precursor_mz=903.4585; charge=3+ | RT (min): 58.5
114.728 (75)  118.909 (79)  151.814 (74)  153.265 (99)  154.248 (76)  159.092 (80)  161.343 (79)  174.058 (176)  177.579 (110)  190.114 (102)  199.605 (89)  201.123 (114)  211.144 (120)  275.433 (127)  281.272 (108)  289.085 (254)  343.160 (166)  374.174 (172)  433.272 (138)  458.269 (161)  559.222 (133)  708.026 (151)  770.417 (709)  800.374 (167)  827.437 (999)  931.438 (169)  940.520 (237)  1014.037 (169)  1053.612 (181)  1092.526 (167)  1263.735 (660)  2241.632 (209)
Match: [+42.0106]-MDLNPAPNQYQMPLLLGPNTPVSR
Match probability: 0.90
Mods: acetylation on the N-terminus | Formula: C119H190N32O36S2 | Error: +2.8 ppm | Bond coverage: 8 of 23 | Protein match: Protein CIMAP1C (CIMAP1C, Q8IXM7) | Precursor neutral mass: 2707.354 Da | Order taken from the database: L3-M12, P13-L14, P18-T20, P21-R24
Peak assignments:
ion	m/z
b1	174.06
int(PL)	211.14
b2	289.09
int(DLN)	343.16
a3	374.17
y4	458.27
y7	770.42
y8	827.44
y9	940.52
y10	1053.61
y12	1263.74

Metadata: Organism: Homo sapiens. Peptide fragmentation: HCD.